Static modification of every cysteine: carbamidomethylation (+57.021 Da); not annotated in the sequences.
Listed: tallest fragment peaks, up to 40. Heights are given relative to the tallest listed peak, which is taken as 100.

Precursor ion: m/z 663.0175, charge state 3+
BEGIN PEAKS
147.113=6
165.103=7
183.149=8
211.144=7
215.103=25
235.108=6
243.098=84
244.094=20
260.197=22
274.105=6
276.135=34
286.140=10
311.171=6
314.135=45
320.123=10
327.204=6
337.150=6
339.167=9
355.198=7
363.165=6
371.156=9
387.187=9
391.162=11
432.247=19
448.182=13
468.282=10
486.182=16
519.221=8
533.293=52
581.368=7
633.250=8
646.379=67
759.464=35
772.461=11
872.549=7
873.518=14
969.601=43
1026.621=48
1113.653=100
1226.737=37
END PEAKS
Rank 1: [Formyl]-DVAGDFQISGPLIITGDLK (strong)
Modifications: formylation on the N-terminus; Monoisotopic mass: 1986.0310 Da; Error: -0.2 ppm; Matched intensity: 89%; Bonds covered: 16 of 18; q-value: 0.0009; Precursor neutral mass: 1986.031 Da
Peak labels:
mz,ion
1113.653,y11+
243.098,b2+
646.379,y6+
533.293,y5+
1026.621,y10+
314.135,b3+
969.601,y9+
1226.737,y12+
759.464,y7+
276.135,FQ internal
215.103,a2+
260.197,y2+
244.094,AGD internal
432.247,y4+
486.182,b5+
448.182,GDFQ internal
391.162,DFQ internal
286.140,a3+
320.123,GDF internal
387.187,ITGD internal
371.156,b4+
633.250,b6+
183.149,PL-CO internal
211.144,PL internal
355.198,ISGP internal
872.549,y8+
147.113,y1+
274.105,TGD internal

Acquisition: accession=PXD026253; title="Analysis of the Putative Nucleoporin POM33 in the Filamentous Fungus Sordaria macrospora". The sample was prepared from Sordaria macrospora. The study asks which proteins interact with the putative nucleoporin POM33 in Sordaria macrospora, and whether it anchors the STRIPAK complex. TagRFP-T pulldowns from a POM33-TagRFP-T complemented deletion strain were compared with a free TagRFP-T control strain, with three biological replicates in two independent experiments, followed by label-free quantification. The sample: material: mycelium; medium: biomalt maize medium (BMM), liquid; time: 3 days growth; extract: anti-TagRFP-T pulldown, in-gel tryptic digest. Proteins were cut into peptides with trypsin. Instrument | Q Exactive HF. These are deconvoluted peaks, so an ion of higher charge, the precursor included, can appear at its 1+ m/z.